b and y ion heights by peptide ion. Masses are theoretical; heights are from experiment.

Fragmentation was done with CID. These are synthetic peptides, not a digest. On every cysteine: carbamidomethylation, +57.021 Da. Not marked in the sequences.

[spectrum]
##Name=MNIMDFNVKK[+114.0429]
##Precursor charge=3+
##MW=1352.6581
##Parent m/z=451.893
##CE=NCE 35
ProductMz,I(rel),assignment
246.091,35.0,b2
261.156,6.0,y1
301.685,3.0,y4 2+
359.175,19.0,b3
375.219,18.0,y5 2+
389.251,13.0,y2
432.732,100.0,y6 2+
488.319,8.0,y3
490.215,6.0,b4
498.253,78.0,y7 2+
554.795,65.0,y8 2+
602.362,11.0,y4
605.242,11.0,b5
611.816,46.0,y9 2+
749.430,4.0,y5
752.311,1.0,b6
864.457,8.0,y6
866.354,3.0,b7
995.498,3.0,y7

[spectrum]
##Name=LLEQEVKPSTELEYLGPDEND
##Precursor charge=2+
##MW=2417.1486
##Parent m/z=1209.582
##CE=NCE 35
ProductMz,I(rel),assignment
484.277,1.0,b4
563.311,1.0,b10 2+
589.210,31.0,y5
613.319,6.0,b5
627.832,6.0,b11 2+
646.231,91.0,y6
684.374,5.0,b12 2+
712.388,26.0,b6
759.316,34.0,y7
840.483,10.0,b7
853.891,2.0,y15 2+
886.969,3.0,b15 2+
915.480,6.0,b16 2+
922.379,47.0,y8
937.535,3.0,b8
964.007,4.0,b17 2+
1021.520,4.0,b18 2+
1024.567,3.0,b9
1051.422,14.0,y9
1086.041,11.0,b19 2+
1096.498,4.0,y19 2+
1125.615,8.0,b10
1143.063,9.0,b20 2+
1153.040,5.0,y20 2+
1164.505,16.0,y10
1254.658,12.0,b11
1293.548,5.0,y11
1367.742,16.0,b12
1394.596,2.0,y12
1496.784,47.0,b13
1578.681,52.0,y14
1659.848,44.0,b14
1706.776,14.0,y15
1772.932,100.0,b15
1805.844,3.0,y16
1829.953,27.0,b16
1934.887,2.0,y17

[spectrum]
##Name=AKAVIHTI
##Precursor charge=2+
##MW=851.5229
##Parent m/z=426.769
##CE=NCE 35
ProductMz,I(rel),assignment
132.102,1.0,y1
200.139,40.0,b2
233.150,13.0,y2
271.176,7.0,b3
310.698,4.0,b6 2+
327.203,7.0,y6 2+
361.221,41.0,b7 2+
370.208,74.0,y3
391.250,10.0,y7 2+
483.329,27.0,b5
582.361,18.0,y5
620.388,18.0,b6
653.398,100.0,y6
721.436,4.0,b7

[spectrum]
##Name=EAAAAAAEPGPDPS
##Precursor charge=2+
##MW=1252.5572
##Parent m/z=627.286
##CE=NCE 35
ProductMz,I(rel),assignment
203.103,7.0,y2
272.124,3.0,b3
343.161,3.0,b4
414.198,16.0,b5
415.182,5.0,y4
472.204,2.0,y5
485.235,23.0,b6
556.273,49.0,b7
569.257,100.0,y6
685.315,88.0,b8
698.299,61.0,y7
769.336,27.0,y8
782.368,2.0,b9
839.389,6.0,b10
840.373,37.0,y9
911.411,5.0,y10
982.448,3.0,y11
1051.469,21.0,b12

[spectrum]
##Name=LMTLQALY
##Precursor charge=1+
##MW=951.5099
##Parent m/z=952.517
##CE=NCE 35
ProductMz,I(rel),assignment
346.180,1.0,b3
459.264,2.0,b4
494.261,16.0,y4
587.322,9.0,b5
607.345,2.0,y5
658.359,37.0,b6
708.393,8.0,y6
771.443,100.0,b7

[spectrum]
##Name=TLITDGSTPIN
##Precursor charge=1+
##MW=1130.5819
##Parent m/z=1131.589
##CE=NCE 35
ProductMz,I(rel),assignment
343.198,4.1,y3
444.245,17.8,y4
544.298,6.8,b5
588.299,9.6,y6
601.319,4.1,b6
688.351,9.6,b7
703.326,11.0,y7
789.399,100.0,b8
804.373,19.2,y8
886.452,11.0,b9
917.457,13.7,y9
999.536,68.5,b10
1030.542,4.1,y10

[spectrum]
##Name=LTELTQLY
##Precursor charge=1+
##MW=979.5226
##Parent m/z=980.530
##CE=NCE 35
ProductMz,I(rel),assignment
344.182,3.0,b3
423.224,4.0,y3
457.266,5.0,b4
524.271,6.0,y4
558.313,6.0,b5
637.356,3.0,y5
686.372,38.0,b6
766.398,4.0,y6
799.456,100.0,b7

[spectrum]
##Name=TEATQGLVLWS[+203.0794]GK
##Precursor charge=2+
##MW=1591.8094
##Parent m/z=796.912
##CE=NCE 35
ProductMz,I(rel),assignment
494.246,2.0,y3
531.241,1.0,b5
680.325,3.0,y4
701.346,1.0,b7
892.477,2.0,y6
913.499,3.0,b9
1062.583,2.0,y8
1099.578,4.0,b10
1389.690,100.0,b11

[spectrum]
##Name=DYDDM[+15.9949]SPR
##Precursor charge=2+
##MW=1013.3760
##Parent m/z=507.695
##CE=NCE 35
ProductMz,I(rel),assignment
175.119,2.0,y1
272.172,9.0,y2
279.098,23.0,b2
359.204,15.0,y3
368.650,4.0,y6 2+
394.124,9.0,b3
450.182,7.0,y7 2+
621.266,18.0,y5
656.187,8.0,b5
736.293,100.0,y6
743.219,5.0,b6

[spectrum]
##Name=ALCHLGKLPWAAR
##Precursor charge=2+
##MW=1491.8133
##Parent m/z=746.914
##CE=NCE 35
ProductMz,I(rel),assignment
246.156,2.0,y2
317.193,3.0,y3
326.665,2.0,b6 2+
345.159,4.0,b3
357.208,1.0,y6 2+
390.713,1.0,b7 2+
447.255,1.0,b8 2+
482.218,15.0,b4
503.272,4.0,y4
506.309,1.0,y9 2+
574.838,16.0,y10 2+
588.821,2.0,b10 2+
595.302,41.0,b5
600.325,66.0,y5
624.340,4.0,b11 2+
652.324,9.0,b6
654.853,26.0,y11 2+
659.858,4.0,b12 2+
711.395,8.0,y12 2+
713.409,39.0,y6
780.419,14.0,b7
841.504,15.0,y7
893.503,18.0,b8
898.526,100.0,y8
990.555,2.0,b9
1011.610,33.0,y9
1148.669,13.0,y10
1176.635,3.0,b10
1247.672,2.0,b11
1308.699,2.0,y11
1318.709,7.0,b12

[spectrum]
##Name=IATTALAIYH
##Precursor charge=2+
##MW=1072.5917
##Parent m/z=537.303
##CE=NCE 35
ProductMz,I(rel),assignment
156.077,5.0,y1
185.128,20.0,b2
286.176,7.5,b3
319.140,20.0,y2
387.224,7.5,b4
432.224,52.5,y3
445.243,35.0,y8 2+
458.261,47.5,b5
480.761,15.0,y9 2+
503.261,67.5,y4
571.345,30.0,b6
616.345,100.0,y5
642.382,30.0,b7
687.382,42.5,y6
755.466,12.5,b8
788.430,35.0,y7
889.478,95.0,y8
918.529,15.0,b9
960.515,10.0,y9